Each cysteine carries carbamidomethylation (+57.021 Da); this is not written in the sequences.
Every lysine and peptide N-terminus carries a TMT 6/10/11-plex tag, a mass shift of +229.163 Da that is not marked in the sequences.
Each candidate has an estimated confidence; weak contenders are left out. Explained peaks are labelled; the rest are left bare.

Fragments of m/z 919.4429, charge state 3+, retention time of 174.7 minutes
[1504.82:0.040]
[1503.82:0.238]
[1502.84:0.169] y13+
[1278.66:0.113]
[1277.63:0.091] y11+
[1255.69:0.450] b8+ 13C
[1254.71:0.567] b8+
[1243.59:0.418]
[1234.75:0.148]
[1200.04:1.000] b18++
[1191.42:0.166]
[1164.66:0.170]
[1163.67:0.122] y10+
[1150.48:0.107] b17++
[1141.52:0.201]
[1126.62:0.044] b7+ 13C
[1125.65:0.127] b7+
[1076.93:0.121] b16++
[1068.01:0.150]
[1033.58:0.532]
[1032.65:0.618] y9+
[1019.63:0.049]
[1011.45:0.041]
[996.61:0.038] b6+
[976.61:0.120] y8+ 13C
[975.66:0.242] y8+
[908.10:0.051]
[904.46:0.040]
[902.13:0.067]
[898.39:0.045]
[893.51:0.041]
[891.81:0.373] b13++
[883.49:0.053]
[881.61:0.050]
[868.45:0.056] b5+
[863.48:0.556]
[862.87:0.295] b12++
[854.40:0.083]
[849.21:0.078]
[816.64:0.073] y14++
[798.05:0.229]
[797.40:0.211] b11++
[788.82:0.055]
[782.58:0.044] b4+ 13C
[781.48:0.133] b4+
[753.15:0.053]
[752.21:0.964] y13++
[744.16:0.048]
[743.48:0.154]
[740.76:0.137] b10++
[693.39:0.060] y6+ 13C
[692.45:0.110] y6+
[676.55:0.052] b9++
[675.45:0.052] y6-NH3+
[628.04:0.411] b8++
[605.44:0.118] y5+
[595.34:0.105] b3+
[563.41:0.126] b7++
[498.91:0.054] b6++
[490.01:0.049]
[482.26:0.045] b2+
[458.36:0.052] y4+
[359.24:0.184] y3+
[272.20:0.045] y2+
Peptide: DHIWSQEEPQNMGPWSFVSPR (prob. 99%)
Mods: only the fixed ones | Formula: C121[13C]4H179N32[15N]O36S | Matched intensity: 66% | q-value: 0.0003 | Taxon: Homo sapiens

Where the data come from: Species sampled: Homo sapiens. Experimental condition: run type: fraction series; strain: Jurkat; material: cells; health: T-cell acute lymphoblastic leukemia cell line; time: 4 hours; tmt channels: vehicle (DMSO) x3, ALV1 1 µM, ALV2 1 µM; fraction: 13. Proteolysis was carried out with trypsin. Instrument: Orbitrap Fusion Lumos, CID. MS2 resolution: low (0.5 m/z tolerance).